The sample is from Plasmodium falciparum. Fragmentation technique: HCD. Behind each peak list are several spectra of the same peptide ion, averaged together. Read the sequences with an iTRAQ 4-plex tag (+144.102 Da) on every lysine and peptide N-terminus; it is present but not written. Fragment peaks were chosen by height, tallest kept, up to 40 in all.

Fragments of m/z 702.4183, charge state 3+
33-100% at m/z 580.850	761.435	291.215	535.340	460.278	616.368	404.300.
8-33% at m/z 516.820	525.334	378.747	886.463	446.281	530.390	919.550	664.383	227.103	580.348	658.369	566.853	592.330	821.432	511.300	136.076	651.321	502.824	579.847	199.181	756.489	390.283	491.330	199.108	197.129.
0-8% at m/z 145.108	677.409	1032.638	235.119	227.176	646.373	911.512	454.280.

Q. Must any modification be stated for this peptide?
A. Modifications to report: none.

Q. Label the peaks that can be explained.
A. 136.08 (imm. Y), 145.11 (intact tag), 199.11 (internal PE-CO), 227.10 (internal PE), 291.22 (y1), 378.75 (b4²⁺), 404.30 (y2), 460.28 (b5²⁺), 516.82 (b6²⁺), 530.39 (b2), 535.34 (y3), 580.85 (b7²⁺), 616.37 (b8²⁺), 646.37 (y4-H2O), 664.38 (y4), 756.49 (b4), 761.44 (y5), 919.55 (b5), 1032.64 (b6)

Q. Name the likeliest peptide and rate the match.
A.
1) LKPEYLQALPEMLK (confident, 99%)

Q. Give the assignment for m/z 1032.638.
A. m/z 1032.638, ion b6, the first 6 residues (LKPEYL), charge 1+.